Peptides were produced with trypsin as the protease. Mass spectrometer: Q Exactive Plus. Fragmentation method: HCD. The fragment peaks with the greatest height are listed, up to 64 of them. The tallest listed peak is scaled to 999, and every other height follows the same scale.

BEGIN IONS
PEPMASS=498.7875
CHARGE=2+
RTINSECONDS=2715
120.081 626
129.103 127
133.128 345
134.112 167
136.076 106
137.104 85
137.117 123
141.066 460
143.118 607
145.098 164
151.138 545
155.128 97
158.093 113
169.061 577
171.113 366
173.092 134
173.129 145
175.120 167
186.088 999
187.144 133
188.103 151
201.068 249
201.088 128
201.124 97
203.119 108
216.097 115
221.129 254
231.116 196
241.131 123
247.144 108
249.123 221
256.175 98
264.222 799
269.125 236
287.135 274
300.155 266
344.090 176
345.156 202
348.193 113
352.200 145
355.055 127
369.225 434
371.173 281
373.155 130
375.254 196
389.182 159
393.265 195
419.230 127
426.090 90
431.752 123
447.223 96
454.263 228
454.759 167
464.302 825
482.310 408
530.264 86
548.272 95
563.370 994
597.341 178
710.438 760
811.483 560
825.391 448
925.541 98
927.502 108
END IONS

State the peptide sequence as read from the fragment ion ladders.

The precursor appears at m/z 498.7875 with charge 2+; its neutral mass is 995.560 Da.

y series, read from the C-terminus, beginning at water plus a proton (19.018):
y1 151.138: +132.120 = K(+4.03)
y2 264.222: +113.084 = L/I
y3 393.265: +129.043 = E
y4 464.302: +71.037 = A
y5 563.370: +99.068 = V
y6 710.438: +147.068 = F
y7 811.483: +101.045 = T
Going from the last y ion to the whole peptide (MH+): 185.08 = possibly A + N, or G + Q (order not shown)

The b ions, taken from the N-terminus, build up from a proton (1.007):
b2 186.088: +185.081 = possibly A + N, or G + Q (order not shown)
b3 287.135: +101.047 = T

Together the steps give {185.081}TFVAELK(+4), with each open stretch written as its mass. Any L could be I.

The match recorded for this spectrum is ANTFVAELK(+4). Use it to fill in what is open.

185.081 Da is AN, whose residues add up to 185.080.
The whole peptide comes to 995.559 Da, against 995.560 measured.

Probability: 0.99
Ion assignments: 151.138 [y1], 264.222 [y2], 393.265 [y3], 464.302 [y4], 563.370 [y5], 710.438 [y6], 811.483 [y7], 186.088 [b2], 287.135 [b3], 133.128 [y1-H2O], 134.112 [y1-NH3], 375.254 [y3-H2O], 454.263 [y8-H2O++], 454.759 [y8-NH3++], 169.061 [b2-NH3], 269.125 [b3-H2O], 158.093 [a2], 143.118 [VA-CO internal], 171.113 [VA internal], 173.092 [AE-CO internal], 188.103 [NT-CO internal], 201.088 [AE internal], 216.097 [NT internal], 221.129 [TF-CO internal], 247.144 [FV internal], 249.123 [TF internal], 300.155 [VAE internal], 348.193 [TFV internal], 419.230 [TFVA internal], 447.223 [FVAE internal], 120.081 [imm F]